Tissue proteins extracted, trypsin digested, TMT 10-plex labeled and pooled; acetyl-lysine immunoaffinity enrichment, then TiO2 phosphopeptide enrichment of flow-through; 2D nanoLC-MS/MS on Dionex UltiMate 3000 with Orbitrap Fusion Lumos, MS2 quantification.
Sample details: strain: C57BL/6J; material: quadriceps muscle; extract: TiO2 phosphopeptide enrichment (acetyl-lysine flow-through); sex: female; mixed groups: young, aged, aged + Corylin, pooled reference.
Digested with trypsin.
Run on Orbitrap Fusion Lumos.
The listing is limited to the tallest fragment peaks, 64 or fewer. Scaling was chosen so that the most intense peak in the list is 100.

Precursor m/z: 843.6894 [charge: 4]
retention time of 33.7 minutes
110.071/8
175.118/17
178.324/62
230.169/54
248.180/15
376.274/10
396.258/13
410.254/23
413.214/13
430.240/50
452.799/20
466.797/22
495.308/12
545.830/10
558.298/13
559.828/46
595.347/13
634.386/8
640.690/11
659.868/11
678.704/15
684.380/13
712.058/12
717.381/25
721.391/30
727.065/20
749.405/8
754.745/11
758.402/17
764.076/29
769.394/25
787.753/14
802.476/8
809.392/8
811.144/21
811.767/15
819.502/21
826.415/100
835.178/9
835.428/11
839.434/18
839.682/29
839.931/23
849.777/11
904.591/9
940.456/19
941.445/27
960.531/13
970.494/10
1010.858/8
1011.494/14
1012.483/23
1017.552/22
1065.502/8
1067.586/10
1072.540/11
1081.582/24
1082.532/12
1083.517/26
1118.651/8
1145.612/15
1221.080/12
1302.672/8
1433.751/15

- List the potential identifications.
  (tmt)-PRPAPAIGEAEDK(tmt)ENQQAANGPNQPSAR
Reliability: secure

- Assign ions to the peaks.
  {"175.12": "y1", "230.17": "whole tag", "410.25": "b6++", "413.21": "y4-NH3", "430.24": "y4", "466.80": "b7++", "495.31": "b8++", "558.30": "y5", "559.83": "b9++", "595.35": "b10++", "634.39": "b4-NH3", "640.69": "b14+++", "659.87": "b11++", "678.70": "b15+++", "717.38": "b12++", "721.39": "b16+++", "764.08": "b17+++", "769.39": "y7", "787.75": "b18+++", "802.48": "b6-NH3", "809.39": "y8-NH3", "819.50": "b6", "826.42": "y8", "839.43": "prec-NH3++++", "839.68": "prec-NH3++++ 13C", "839.93": "prec-NH3++++ 13C2", "940.46": "y9", "960.53": "b14++", "1011.49": "y10", "1017.55": "b15++", "1065.50": "y11-NH3", "1081.58": "b16++", "1082.53": "y11", "1083.52": "y18-NH3++", "1118.65": "b9", "1145.61": "b17++", "1433.75": "b12"}

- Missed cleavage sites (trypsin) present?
  1; cleavage was missed after K13.

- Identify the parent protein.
  Y-box-binding protein 3 (Ybx3, Q9JKB3), residues 288 to 315 (not unique: other genes encoding it, 1).

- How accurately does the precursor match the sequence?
  The error is -2.9 ppm relative to the theoretical m/z of 843.6919.